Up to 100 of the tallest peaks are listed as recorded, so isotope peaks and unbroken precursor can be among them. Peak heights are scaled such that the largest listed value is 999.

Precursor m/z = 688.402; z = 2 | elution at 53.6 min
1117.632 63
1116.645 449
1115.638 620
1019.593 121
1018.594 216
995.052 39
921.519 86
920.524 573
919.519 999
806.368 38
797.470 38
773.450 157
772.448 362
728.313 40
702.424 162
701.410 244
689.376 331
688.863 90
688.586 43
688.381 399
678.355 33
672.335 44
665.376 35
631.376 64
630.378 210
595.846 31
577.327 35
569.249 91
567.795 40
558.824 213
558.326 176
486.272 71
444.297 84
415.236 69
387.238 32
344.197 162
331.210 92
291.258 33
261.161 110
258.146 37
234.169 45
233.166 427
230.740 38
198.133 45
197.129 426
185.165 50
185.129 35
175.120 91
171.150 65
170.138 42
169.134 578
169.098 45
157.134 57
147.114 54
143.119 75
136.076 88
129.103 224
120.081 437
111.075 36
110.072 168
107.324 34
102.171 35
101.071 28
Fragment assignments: 175.120: y1, 331.210: y3, 444.297: y4, 630.378: y5, 701.410: y6, 772.448: y7, 919.519: y8, 1018.594: y9, 1115.638: y10, 558.326: y10(2+), 261.161: b2, 233.166: a2, 169.134: int. PV-CO, 197.129: int. PV, 344.197: int. PVF, 415.236: int. PVFA, 486.272: int. PVFAA, 120.081: F immonium, 170.138: int. PV-CO 13C, 198.133: int. PV 13C, 234.169: a2 13C, 558.824: y10(2+) 13C, 631.376: y5 13C, 773.450: y7 13C, 920.524: y8 13C, 921.519: y8 13C2, 1019.593: y9 13C, 1116.645: y10 13C
Interpretation: FIPVFAAWLGVR 0.99
Monoisotopic mass: 1374.7812 Da
Cleavages seen: 9 of 11
Protein's organism: Nitratidesulfovibrio vulgaris
Precursor neutral mass: 1374.789 Da
Order not shown by the fragments: F1-I2, G10-V11

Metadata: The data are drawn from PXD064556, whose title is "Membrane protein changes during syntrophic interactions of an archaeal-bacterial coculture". The study's record names Nitratidesulfovibrio vulgaris str. Hildenborough and Methanococcus maripaludis S2. Conditions of this sample: material: whole cells; medium: CCMA medium, anaerobic, 37 °C; time: stationary phase. The peptides result from digestion with trypsin. How were the spectra acquired? On Orbitrap Exploris 480, using HCD.